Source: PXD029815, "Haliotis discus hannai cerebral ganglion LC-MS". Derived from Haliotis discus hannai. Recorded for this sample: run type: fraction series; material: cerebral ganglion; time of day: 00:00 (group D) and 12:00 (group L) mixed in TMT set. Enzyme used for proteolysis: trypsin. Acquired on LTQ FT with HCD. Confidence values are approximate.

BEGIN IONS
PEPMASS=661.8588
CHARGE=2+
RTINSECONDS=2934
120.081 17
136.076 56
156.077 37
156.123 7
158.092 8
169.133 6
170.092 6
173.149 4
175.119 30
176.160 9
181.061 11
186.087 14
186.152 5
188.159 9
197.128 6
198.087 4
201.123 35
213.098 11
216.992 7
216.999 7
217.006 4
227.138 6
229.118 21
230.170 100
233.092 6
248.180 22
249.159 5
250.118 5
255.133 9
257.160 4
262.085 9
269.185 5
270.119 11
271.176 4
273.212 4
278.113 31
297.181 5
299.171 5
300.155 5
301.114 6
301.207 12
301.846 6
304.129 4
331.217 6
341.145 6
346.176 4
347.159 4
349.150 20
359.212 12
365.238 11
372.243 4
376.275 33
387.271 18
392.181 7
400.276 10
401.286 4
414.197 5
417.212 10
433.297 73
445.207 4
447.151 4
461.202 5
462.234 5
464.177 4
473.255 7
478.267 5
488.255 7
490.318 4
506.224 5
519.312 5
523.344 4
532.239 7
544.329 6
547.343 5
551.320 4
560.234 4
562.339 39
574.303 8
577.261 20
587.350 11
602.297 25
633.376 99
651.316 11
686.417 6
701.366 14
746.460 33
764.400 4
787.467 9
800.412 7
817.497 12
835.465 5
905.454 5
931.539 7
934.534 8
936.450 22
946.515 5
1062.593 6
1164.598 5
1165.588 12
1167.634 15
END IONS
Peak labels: 376.275 [y1], 433.297 [y2], 562.339 [y3], 633.376 [y4], 746.460 [y5], 817.497 [y6], 931.539 [y7], 229.118 [b2], 392.181 [b3], 506.224 [b4], 577.261 [b5], 544.329 [y3-18], 560.234 [b5-17], 201.123 [a2], 299.171 [internal-NAI], 349.150 [internal-YNA], 462.234 [internal-LYNA], 136.076 [immonium Y], 230.170 [whole tag]
Leading candidate: DLYNAIAEGK[TMT6plex] (confident)
PTMs: a TMT 6/10/11-plex tag on K10; Formula: C56[13C]4H96N13[15N]O19; Precursor error: -3.8 ppm; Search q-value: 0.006; Neutral mass: 1321.703 Da; Order taken from the database: D1-L2